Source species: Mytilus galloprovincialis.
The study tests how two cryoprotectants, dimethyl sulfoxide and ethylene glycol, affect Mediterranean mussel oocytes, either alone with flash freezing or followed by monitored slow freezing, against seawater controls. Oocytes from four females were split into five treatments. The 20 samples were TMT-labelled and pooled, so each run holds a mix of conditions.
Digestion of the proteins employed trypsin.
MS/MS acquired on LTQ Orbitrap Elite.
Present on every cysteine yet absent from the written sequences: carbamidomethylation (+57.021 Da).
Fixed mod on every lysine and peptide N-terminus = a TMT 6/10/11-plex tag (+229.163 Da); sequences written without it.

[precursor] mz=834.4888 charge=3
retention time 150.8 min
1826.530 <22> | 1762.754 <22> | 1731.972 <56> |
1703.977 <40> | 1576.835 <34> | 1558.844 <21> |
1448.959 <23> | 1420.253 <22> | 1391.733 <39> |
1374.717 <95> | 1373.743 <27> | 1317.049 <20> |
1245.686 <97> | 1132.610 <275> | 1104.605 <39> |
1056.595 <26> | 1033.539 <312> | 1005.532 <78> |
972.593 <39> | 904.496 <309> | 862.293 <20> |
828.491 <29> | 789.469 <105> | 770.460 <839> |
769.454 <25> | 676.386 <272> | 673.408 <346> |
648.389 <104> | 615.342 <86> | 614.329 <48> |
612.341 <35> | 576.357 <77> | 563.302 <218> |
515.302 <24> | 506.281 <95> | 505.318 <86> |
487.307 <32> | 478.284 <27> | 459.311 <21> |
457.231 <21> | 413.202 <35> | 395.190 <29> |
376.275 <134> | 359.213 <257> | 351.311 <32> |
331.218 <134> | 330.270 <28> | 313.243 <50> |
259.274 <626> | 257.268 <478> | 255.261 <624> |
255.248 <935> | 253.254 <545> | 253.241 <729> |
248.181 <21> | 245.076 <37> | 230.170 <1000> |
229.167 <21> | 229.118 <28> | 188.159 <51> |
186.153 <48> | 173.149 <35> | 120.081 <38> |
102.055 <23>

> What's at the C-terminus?
Lysine (K).

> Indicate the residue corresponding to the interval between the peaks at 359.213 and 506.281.
Delta = 147.068; match: phenylalanine (F) (residue mass 147.068).

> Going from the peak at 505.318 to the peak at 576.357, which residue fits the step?
The observed gap, 71.039, agrees with the residue mass of alanine (A), 71.037.

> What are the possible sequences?
EFGLIDEVIEKPPAEK (0.99)

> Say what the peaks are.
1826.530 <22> unknown | 1762.754 <22> unknown | 1731.972 <56> unknown |
1703.977 <40> unknown | 1576.835 <34> unknown | 1558.844 <21> unknown |
1448.959 <23> unknown | 1420.253 <22> unknown | 1391.733 <39> unknown |
1374.717 <95> unknown | 1373.743 <27> unknown | 1317.049 <20> unknown |
1245.686 <97> b9 | 1132.610 <275> b8 | 1104.605 <39> a8 |
1056.595 <26> unknown | 1033.539 <312> b7 | 1005.532 <78> unknown |
972.593 <39> unknown | 904.496 <309> b6 | 862.293 <20> unknown |
828.491 <29> precursor-H2O^3+ | 789.469 <105> b5 | 770.460 <839> y5 |
769.454 <25> unknown | 676.386 <272> b4 | 673.408 <346> y4 |
648.389 <104> a4 | 615.342 <86> unknown | 614.329 <48> unknown |
612.341 <35> unknown | 576.357 <77> y3 | 563.302 <218> b3 |
515.302 <24> unknown | 506.281 <95> b2 | 505.318 <86> y2 |
487.307 <32> y2-H2O | 478.284 <27> a2 | 459.311 <21> unknown |
457.231 <21> int(IDEV) | 413.202 <35> unknown | 395.190 <29> int(PPAE) |
376.275 <134> y1 | 359.213 <257> b1 | 351.311 <32> unknown |
331.218 <134> a1 | 330.270 <28> unknown | 313.243 <50> unknown |
259.274 <626> unknown | 257.268 <478> unknown | 255.261 <624> unknown |
255.248 <935> unknown | 253.254 <545> unknown | 253.241 <729> unknown |
248.181 <21> unknown | 245.076 <37> unknown | 230.170 <1000> tag ion |
229.167 <21> unknown | 229.118 <28> unknown | 188.159 <51> unknown |
186.153 <48> unknown | 173.149 <35> unknown | 120.081 <38> imm(F) |
102.055 <23> imm(E)

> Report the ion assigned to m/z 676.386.
The ion at m/z 676.386 is b4, corresponding to the first 4 residues (EFGL), charge 1+.

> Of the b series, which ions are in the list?
b1, b2, b3, b4, b5, b6, b7, b8 and b9.